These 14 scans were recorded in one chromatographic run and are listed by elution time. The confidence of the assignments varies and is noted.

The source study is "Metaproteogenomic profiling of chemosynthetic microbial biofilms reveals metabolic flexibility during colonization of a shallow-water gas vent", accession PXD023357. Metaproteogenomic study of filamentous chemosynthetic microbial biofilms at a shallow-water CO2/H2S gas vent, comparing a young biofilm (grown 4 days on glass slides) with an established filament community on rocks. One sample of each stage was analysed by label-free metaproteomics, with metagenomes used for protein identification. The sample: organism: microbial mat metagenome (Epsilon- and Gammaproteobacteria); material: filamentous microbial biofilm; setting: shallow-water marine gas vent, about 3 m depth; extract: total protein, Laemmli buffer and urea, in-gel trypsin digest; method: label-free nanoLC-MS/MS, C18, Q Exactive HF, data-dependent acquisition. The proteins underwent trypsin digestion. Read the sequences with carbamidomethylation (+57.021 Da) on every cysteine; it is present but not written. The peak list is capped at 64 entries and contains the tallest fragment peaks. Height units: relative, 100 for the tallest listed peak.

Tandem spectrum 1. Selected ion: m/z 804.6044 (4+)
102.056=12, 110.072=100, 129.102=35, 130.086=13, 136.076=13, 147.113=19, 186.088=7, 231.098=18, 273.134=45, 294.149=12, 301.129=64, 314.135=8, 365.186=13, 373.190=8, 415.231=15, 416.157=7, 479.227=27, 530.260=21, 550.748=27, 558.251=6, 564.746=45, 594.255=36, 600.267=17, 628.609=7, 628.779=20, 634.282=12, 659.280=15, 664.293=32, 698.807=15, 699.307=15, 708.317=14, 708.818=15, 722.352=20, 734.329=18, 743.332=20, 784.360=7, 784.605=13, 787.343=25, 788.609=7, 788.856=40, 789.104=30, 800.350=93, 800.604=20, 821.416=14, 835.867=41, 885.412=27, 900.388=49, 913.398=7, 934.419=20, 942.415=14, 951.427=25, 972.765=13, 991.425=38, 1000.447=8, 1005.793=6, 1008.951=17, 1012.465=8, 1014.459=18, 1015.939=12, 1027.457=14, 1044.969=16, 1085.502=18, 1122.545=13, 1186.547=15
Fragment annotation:
147.113  y1 +K
1008.951  y19^2
301.129  b2 +HY
416.157  b3 +D
659.280  b6 +SGV
787.343  b7 +Q
934.419  b8 +F
991.425  b9 +G
564.746  b10^2 +H
600.267  b11^2 +A
628.779  b12^2 +G
664.293  b13^2 +A
743.332  b15^2 +SA
800.350  b16^2 +N
129.102  y1-18
130.086  y1-17
1000.447  y19-17^2
698.807  b14-18^2
699.307  b14-17^2
734.329  b15-18^2
273.134  a2
186.088  internal-AN
231.098  internal-ET
102.056  immonium E
110.072  immonium H
136.076  immonium Y
Suggested sequence: HYDSGVQFGHAGASANSETETAEYKN[Deamidated]NAMK
Estimated confidence: 40%
Alternatives: HYDSGVQFGHAGASANSETETAEYKNN[Deamidated]AMK, 35%
Positional isomers that this scan does not fully resolve.

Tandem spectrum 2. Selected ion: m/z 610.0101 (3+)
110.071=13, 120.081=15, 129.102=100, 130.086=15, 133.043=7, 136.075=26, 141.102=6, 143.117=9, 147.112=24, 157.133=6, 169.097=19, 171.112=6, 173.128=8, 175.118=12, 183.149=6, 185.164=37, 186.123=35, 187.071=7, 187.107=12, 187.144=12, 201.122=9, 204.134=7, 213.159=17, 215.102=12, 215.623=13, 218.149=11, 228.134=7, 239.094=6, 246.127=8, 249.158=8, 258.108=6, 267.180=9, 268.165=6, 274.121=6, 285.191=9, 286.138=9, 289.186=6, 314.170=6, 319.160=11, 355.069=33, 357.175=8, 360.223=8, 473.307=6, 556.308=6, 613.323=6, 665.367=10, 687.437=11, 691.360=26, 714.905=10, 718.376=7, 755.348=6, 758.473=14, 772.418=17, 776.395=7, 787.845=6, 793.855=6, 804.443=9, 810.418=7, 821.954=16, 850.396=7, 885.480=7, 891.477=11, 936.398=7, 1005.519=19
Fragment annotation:
147.112  y1 +K
218.149  y2 +A
665.367  y13^2
129.102  y1-18
130.086  y1-17
201.122  y2-17
186.123  a3
Suggested sequence: AAATIAAN[Deamidated]AANIIKESVAK
Estimated confidence: 30%
Alternatives: AAATIAANAAN[Deamidated]IIKESVAK, 20%; AIEAIKENALTGKIGDGK, 10%

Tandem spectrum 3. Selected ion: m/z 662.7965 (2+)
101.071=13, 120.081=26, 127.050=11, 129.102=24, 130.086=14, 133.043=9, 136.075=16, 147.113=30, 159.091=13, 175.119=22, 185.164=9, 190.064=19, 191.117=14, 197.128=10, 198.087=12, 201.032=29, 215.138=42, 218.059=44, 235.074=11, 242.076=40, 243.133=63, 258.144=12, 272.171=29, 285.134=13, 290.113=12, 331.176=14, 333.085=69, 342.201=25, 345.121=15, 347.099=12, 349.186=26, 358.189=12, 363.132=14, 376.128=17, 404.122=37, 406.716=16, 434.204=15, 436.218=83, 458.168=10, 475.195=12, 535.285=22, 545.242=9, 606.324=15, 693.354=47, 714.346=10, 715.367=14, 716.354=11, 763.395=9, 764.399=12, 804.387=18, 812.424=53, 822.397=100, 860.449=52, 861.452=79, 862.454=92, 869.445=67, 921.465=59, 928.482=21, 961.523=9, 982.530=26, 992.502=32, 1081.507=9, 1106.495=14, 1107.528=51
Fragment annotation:
147.113  y1 +K
349.186  y2 +W[Oxidation]
436.218  y3 +S
535.285  y4 +V
606.324  y5 +A
693.354  y6 +S
822.397  y7 +E
921.465  y8 +V
992.502  y9 +A
1107.528  y10 +D
218.059  b2 +GC
333.085  b3 +D
404.122  b4 +A
129.102  y1-18
130.086  y1-17
331.176  y2-18
804.387  y7-18
190.064  a2
376.128  a4
258.144  internal-SAV
347.099  internal-CDA
133.043  immonium C(cam)
159.091  immonium W
Suggested sequence: GCDAVESAVSW[Oxidation]K
Estimated confidence: 90%
Alternatives: nothing close

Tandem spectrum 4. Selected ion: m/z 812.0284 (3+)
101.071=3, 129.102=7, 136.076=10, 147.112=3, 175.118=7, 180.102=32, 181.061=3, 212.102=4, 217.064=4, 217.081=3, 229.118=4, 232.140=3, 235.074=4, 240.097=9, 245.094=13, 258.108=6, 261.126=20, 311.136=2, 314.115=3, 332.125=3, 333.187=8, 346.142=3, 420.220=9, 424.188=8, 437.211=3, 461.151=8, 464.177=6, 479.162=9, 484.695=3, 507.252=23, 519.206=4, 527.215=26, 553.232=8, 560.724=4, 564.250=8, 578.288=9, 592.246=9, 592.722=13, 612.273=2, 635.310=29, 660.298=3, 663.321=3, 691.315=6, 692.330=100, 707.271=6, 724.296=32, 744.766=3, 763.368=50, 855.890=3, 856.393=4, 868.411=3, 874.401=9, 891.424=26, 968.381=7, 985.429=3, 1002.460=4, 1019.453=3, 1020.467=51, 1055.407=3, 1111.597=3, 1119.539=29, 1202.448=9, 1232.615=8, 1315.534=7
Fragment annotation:
175.118  y1 +R
232.140  y2 +G
333.187  y3 +T
420.220  y4 +S
507.252  y5 +S
578.288  y6 +A
635.310  y7 +G
692.330  y8 +G
763.368  y9 +A
891.424  y10 +Q
1020.467  y11 +E
1119.539  y12 +V
1232.615  y13 +I
855.890  y17^2
261.126  b2 +LM[Oxidation]
424.188  b3 +Y
553.232  b4 +E
724.296  b6 +GN
1202.448  b10
1315.534  b11 +I
874.401  y10-17
437.211  y10-18^2
1002.460  y11-18
592.246  b5-18
660.298  b6-64
707.271  b6-17
212.102  internal-NP
229.118  internal-VE
240.097  internal-EQ-18
258.108  internal-EQ
464.177  internal-YEGN
479.162  internal-PM[Dioxidation]SM
691.315  internal-PM[Dioxidation]SMIV
101.071  immonium Q
136.076  immonium Y
856.393  y17^2 13C
Suggested sequence: LM[Oxidation]YEGNPM[Dioxidation]SMIVEQAGGASSTGR
Estimated confidence: 55%
Alternatives: LM[Oxidation]YEGNPMSM[Dioxidation]IVEQAGGASSTGR, 35%
Positional isomers that this scan does not fully resolve.

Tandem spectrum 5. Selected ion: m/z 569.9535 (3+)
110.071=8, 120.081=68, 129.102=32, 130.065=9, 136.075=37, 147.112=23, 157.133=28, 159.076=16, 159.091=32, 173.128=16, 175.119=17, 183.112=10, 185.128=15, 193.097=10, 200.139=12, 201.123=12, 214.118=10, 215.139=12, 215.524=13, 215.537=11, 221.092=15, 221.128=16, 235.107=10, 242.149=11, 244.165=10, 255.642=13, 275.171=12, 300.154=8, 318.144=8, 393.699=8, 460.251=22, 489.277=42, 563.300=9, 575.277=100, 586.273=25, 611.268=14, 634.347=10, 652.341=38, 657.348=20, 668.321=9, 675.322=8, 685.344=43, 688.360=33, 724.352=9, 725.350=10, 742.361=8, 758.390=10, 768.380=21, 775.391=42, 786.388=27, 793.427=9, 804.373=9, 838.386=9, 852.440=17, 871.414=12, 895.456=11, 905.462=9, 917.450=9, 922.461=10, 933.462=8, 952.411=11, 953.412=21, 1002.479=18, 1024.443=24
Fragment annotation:
147.112  y1 +K
275.171  y3 +GA
460.251  y5 +GQ
575.277  y6 +N[Deamidated]
688.360  y7 +L
775.391  y8 +S
922.461  y9 +F
586.273  b5
685.344  b6 +V
786.388  b7 +T
393.699  b7^2
933.462  b8 +F
129.102  y1-18
200.139  y2-18
201.123  y2-17
668.321  b6-17
768.380  b7-18
1002.479  b9-18
657.348  a6
758.390  a7
905.462  a8
235.107  internal-FS
120.081  immonium F
Suggested sequence: SNRPMVTFSLN[Deamidated]GQGAK
Estimated confidence: 99%
Alternatives: nothing close

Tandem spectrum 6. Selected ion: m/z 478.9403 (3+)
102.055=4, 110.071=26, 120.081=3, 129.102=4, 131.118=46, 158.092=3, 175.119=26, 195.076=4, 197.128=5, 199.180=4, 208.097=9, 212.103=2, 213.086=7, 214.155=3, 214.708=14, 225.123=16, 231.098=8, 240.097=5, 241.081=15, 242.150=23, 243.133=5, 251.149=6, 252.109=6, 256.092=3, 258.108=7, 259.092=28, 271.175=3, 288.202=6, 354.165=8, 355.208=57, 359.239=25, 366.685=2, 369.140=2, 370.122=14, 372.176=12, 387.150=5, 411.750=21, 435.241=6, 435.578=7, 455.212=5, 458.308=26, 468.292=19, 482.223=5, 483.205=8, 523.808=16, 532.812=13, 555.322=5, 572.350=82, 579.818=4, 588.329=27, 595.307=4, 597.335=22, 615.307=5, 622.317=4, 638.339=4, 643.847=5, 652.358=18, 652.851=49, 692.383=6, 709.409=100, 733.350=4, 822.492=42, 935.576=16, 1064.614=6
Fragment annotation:
175.119  y1 +R
288.202  y2 +L
359.239  y3 +A
458.308  y4 +V
572.350  y5 +N
709.409  y6 +H
355.208  y6^2
822.492  y7 +L
411.750  y7^2
935.576  y8 +L
468.292  y8^2
1064.614  y9 +E
532.812  y9^2
597.335  y10^2 +Q[Deamidated]
242.150  b2 +LQ
158.092  y1-17
271.175  y2-17
555.322  y5-17
692.383  y6-17
523.808  y9-18^2
588.329  y10-18^2
652.358  y11-18^2
652.851  y11-17^2
225.123  b2-17
354.165  b3-17
482.223  b4-18
483.205  b4-17
595.307  b5-18
214.155  a2
231.098  internal-Q[Deamidated]E-28
241.081  internal-Q[Deamidated]E-18
243.133  internal-EL
251.149  internal-LH
252.109  internal-HN
258.108  internal-QQ[Deamidated]
259.092  internal-Q[Deamidated]E
369.140  internal-QQ[Deamidated]E-18
372.176  internal-Q[Deamidated]EL
387.150  internal-QQ[Deamidated]E
102.055  immonium E
110.071  immonium H
Suggested sequence: LQQ[Deamidated]ELLHNVALR
Estimated confidence: 98%
Alternatives: nothing close

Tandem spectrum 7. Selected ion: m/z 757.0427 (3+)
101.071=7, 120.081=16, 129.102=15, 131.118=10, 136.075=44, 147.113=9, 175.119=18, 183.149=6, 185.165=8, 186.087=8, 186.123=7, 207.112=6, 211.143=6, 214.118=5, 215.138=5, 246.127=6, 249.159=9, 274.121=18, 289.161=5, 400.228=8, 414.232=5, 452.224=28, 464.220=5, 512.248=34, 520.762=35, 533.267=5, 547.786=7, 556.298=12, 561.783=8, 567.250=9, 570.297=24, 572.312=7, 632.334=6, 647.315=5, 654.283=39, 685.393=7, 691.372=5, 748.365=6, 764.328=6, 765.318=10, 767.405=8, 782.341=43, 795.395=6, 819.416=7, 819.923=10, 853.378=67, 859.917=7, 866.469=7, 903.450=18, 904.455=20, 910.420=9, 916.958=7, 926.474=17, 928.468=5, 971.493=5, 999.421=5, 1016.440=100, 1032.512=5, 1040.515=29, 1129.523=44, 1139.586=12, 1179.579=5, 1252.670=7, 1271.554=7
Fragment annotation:
175.119  y1 +R
289.161  y2 +N
452.224  y3 +Y
567.250  y4 +D
654.283  y5 +S
782.341  y6 +Q
853.378  y7 +A
1016.440  y8 +Y
1129.523  y9 +L
274.121  b2 +IC
926.474  b9
1040.515  b10 +N
520.762  b10^2
1139.586  b11 +V
570.297  b11^2
1252.670  b12 +L
764.328  y6-18
765.318  y6-17
999.421  y8-17
512.248  b10-17^2
561.783  b11-17^2
246.127  a2
183.149  internal-PL-28
186.087  internal-AN
186.123  internal-NV-28
211.143  internal-PL
214.118  internal-NV
101.071  immonium Q
136.075  immonium Y
Suggested sequence: ICGDKPLAANVLYAQSDYNR picked at isotope +1
Estimated confidence: 99%
Alternatives: nothing close

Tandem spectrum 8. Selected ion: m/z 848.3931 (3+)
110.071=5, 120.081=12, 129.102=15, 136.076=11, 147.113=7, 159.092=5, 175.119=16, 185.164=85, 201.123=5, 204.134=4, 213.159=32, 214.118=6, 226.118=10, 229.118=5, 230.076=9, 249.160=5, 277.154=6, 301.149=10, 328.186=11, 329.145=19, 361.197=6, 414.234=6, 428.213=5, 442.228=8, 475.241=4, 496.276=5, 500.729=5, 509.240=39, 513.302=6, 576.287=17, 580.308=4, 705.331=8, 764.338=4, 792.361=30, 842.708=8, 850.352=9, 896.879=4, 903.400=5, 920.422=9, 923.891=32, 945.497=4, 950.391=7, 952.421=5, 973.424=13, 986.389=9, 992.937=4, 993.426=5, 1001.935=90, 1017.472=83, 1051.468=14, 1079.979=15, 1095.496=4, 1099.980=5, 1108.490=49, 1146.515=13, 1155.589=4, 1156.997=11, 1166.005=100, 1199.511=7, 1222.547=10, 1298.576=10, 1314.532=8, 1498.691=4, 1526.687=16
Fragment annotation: none
Suggested sequence: unassigned

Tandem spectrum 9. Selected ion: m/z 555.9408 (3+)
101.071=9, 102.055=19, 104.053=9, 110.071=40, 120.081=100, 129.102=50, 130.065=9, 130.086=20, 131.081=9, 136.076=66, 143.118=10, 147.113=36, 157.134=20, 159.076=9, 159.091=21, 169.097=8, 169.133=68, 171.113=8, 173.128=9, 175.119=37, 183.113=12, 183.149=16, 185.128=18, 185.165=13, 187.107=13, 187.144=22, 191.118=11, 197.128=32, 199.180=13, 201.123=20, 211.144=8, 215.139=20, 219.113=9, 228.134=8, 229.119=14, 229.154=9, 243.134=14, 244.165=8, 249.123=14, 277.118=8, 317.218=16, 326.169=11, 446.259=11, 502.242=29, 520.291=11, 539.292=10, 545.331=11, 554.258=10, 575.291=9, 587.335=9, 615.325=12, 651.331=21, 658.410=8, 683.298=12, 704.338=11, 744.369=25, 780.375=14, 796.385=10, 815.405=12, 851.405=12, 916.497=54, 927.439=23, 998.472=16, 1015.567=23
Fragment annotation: none
Suggested sequence: not identified

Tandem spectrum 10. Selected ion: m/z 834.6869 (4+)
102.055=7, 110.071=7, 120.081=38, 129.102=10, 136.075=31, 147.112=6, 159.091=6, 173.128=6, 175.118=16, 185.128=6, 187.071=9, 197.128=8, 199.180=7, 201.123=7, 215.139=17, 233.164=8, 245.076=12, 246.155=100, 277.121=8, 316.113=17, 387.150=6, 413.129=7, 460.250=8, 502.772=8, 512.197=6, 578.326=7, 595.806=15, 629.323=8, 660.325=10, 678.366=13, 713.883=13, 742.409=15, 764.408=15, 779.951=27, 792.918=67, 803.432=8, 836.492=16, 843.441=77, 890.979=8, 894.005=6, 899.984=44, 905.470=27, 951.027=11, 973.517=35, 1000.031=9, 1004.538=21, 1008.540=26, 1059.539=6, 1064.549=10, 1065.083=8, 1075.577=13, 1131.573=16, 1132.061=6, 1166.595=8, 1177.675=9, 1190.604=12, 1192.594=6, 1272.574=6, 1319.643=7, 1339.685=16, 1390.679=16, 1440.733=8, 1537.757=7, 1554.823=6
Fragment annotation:
175.118  y1 +R
246.155  y2 +A
460.250  y4 +VD
578.326  y10^2
678.366  y12^2 +AE
713.883  y13^2 +A
764.408  y14^2 +T
792.918  y15^2 +G
843.441  y16^2 +T
899.984  y17^2 +L
973.517  y18^2 +F
1166.595  y22^2
215.139  b2 +IT
742.409  b6
905.470  b7 +Y
1004.538  b8 +V
502.772  b8^2
1075.577  b9 +A
1190.604  b10 +D
595.806  b10^2
1319.643  b11 +E
660.325  b11^2
1390.679  b12 +A
1537.757  b13 +F
890.979  y17-18^2
1000.031  y19-18^2
1064.549  y20-18^2
197.128  b2-18
187.071  internal-AD
245.076  internal-DE
316.113  internal-ADE
387.150  internal-ADEA
102.055  immonium E
120.081  immonium F
136.075  immonium Y
Suggested sequence: ITR[Methyl]EEVYVADEAFLTGTAAEITPIRDVDAR
Estimated confidence: 30%
Alternatives: ITRE[Methyl]EVYVADEAFLTGTAAEITPIRDVDAR, 25%; ITREE[Methyl]VYVADEAFLTGTAAEITPIRDVDAR, 25%
Positional isomers that this scan does not fully resolve.

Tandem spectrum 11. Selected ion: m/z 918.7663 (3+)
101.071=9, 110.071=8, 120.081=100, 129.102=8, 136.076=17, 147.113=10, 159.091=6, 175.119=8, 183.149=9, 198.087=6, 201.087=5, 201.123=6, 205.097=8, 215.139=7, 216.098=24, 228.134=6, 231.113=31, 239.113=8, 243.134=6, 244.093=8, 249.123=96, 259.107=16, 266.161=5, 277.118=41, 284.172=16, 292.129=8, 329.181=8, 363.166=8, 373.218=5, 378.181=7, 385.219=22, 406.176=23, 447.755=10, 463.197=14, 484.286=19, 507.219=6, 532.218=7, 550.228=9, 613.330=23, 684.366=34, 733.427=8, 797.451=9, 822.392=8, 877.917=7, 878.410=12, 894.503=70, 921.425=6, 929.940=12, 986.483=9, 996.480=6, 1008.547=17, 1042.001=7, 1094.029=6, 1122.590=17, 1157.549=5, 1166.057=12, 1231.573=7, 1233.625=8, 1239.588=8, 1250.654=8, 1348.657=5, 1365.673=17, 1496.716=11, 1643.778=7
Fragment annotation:
147.113  y1 +K
284.172  y2 +H
385.219  y3 +T
484.286  y4 +V
613.330  y5 +E
1250.654  y11
1365.673  y12 +D
1496.716  y13 +M
1643.778  y14 +F
822.392  y14^2
929.940  y16^2 +SQ
986.483  y17^2 +L
1094.029  y19^2 +SQ
1166.057  y21^2 +GS
1239.588  y22^2 +F
277.118  b2 +EF
129.102  y1-18
266.161  y2-18
1122.590  y10-17
1233.625  y11-17
1348.657  y12-17
877.917  y15-17^2
921.425  y16-17^2
1042.001  y18-17^2
1157.549  y21-17^2
259.107  b2-18
406.176  b3-18
463.197  b4-18
550.228  b5-18
878.410  b8-18
249.123  a2
198.087  internal-SQ-18
201.123  internal-LS
205.097  internal-FG
216.098  internal-SQ
239.113  internal-TH
292.129  internal-FGS
329.181  internal-SQL
363.166  internal-SQF
101.071  immonium Q
110.071  immonium H
120.081  immonium F
Suggested sequence: EFFGSSQLSQFMDQ[Ammonia-loss]VNP[Oxidation]LSEVTHK
Estimated confidence: 70%
Alternatives: nothing close

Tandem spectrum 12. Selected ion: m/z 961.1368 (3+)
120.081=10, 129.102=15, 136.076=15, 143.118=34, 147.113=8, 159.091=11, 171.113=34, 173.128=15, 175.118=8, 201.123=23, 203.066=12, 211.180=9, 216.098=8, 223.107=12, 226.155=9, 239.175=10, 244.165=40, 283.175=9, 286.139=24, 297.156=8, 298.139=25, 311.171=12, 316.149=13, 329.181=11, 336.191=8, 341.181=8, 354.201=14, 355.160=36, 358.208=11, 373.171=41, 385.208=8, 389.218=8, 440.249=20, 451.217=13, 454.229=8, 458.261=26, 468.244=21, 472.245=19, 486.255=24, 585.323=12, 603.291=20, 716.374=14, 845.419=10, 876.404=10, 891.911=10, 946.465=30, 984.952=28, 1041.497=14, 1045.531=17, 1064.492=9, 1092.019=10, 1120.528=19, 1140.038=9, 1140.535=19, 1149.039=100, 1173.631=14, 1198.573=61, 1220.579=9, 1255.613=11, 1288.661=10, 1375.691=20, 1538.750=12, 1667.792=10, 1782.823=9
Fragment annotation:
147.113  y1 +K
244.165  y2 +P
358.208  y3 +N
603.291  y5 +MN
716.374  y6 +L
845.419  y7 +E
946.465  y8 +T
1045.531  y9 +V
1173.631  y10 +K
1288.661  y11 +N[Deamidated]
1375.691  y12 +S
1538.750  y13 +Y
1667.792  y14 +E
1782.823  y15 +D
891.911  y15^2
984.952  y16^2 +W
1041.497  y17^2 +I
1092.019  y18^2 +T
1120.528  y19^2 +G
1149.039  y20^2 +G
1198.573  y21^2 +V
171.113  b2 +GL
286.139  b3 +D
373.171  b4 +S
486.255  b5 +L
585.323  b6 +V
129.102  y1-18
226.155  y2-18
341.181  y3-17
1140.535  y20-17^2
355.160  b4-18
468.244  b5-18
143.118  a2
458.261  a5
173.128  internal-SL-28
201.123  internal-SL
203.066  internal-DS
216.098  internal-GGT
298.139  internal-LDS-18
316.149  internal-LDS
329.181  internal-GGTI
136.076  immonium Y
159.091  immonium W
Suggested sequence: GLDSLVGGTIWDEYSN[Deamidated]KVTELMNNPK
Estimated confidence: 99%
Alternatives: nothing close

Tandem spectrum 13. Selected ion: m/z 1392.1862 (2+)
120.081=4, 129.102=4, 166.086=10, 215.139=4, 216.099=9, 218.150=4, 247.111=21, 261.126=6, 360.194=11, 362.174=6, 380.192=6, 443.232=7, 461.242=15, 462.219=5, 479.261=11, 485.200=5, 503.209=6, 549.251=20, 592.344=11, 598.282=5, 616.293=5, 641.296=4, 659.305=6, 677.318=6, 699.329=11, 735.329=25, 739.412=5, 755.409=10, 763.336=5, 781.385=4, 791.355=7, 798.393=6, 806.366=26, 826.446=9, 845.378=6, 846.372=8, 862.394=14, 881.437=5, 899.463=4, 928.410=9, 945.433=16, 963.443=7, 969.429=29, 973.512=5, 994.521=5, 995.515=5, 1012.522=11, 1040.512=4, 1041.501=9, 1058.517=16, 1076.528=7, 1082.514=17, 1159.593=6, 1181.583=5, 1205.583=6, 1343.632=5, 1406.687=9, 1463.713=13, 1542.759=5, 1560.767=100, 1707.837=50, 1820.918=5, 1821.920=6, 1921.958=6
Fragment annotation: none
Suggested sequence: none found

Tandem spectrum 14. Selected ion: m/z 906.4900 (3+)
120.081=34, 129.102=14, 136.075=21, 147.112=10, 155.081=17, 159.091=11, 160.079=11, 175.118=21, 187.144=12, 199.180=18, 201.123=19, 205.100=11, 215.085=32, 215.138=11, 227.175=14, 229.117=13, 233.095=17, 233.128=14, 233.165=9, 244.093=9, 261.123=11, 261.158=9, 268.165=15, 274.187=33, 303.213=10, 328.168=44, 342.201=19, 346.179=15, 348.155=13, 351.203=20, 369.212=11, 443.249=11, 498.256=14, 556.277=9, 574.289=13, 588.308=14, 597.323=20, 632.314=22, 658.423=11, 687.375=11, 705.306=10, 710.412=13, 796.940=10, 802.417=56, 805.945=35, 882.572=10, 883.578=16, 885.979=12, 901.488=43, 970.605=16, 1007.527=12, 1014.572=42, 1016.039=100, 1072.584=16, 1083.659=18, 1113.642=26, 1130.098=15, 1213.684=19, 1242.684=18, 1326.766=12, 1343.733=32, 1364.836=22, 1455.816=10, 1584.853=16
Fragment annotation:
147.112  y1 +K
303.213  y2 +R
658.423  y5 +ELI
970.605  y8 +AQL
1213.684  y10 +NT[Formyl]
1326.766  y11 +L
1455.816  y12 +E
1584.853  y13 +E
885.979  y15^2 +SV
1016.039  y17^2 +PY
1072.584  y18^2 +I
1130.098  y19^2 +D
233.095  b2 +MT
346.179  b3 +L
574.289  b5 +ID
687.375  b6 +I
129.102  y1-18
1007.527  y17-17^2
215.085  b2-18
328.168  b3-18
556.277  b5-18
205.100  a2
342.201  internal-LID
348.155  internal-PYS
443.249  internal-TLID
705.306  internal-PYSVEE
136.075  immonium Y
Suggested sequence: MTLIDIPYSVEELNT[Formyl]AQLELIRK
Estimated confidence: 85%
Alternatives: nothing close